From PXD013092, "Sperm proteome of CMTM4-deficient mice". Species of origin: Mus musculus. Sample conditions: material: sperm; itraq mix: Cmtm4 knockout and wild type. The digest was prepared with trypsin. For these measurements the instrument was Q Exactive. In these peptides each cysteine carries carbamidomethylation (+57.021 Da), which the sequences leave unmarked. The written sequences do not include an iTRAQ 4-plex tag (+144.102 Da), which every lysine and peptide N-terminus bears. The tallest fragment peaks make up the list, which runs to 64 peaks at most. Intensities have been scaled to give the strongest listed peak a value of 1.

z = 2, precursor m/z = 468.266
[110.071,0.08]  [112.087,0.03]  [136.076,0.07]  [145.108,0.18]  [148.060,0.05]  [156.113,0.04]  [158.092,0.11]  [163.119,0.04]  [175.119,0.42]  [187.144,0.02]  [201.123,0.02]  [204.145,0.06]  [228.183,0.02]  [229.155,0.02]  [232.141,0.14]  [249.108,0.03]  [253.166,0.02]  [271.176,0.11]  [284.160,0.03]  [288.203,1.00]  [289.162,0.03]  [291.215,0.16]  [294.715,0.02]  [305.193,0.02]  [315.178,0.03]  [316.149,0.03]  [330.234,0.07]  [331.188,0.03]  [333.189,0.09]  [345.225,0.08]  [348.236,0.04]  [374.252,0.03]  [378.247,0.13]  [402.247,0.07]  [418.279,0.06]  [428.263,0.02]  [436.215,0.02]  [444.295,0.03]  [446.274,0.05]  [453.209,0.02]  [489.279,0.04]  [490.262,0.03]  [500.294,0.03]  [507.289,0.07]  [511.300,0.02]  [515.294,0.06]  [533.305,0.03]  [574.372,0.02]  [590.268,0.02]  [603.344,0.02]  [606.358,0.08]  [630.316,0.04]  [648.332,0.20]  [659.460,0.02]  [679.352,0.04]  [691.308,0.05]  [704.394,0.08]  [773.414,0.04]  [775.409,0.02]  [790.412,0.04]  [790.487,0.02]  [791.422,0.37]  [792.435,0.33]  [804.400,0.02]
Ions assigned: {"imm R-NH3": 112.087, "intact tag": 145.108, "y1-NH3": 158.092, "y1": 175.119, "int LS": 201.123, "a1": 204.145, "b1": 232.141, "y2-NH3": 271.176, "y2": 288.203, "a2": 305.193, "b2-H2O": 315.178, "int LSD": 316.149, "b2": 333.189, "a3": 418.279, "b3-H2O": 428.263, "b3": 446.274, "y4": 490.262, "b4-H2O": 515.294, "b4": 533.305, "y5": 603.344, "b5-H2O": 630.316, "b5": 648.332, "y6": 704.394}
Putative IDs:
- STLSDIR [high]
- STLSDLR [very low]
Modifications: only the fixed ones; Chemical formula: C36[13C]3H70N11[15N]O14; Theoretical neutral mass: 934.5205 Da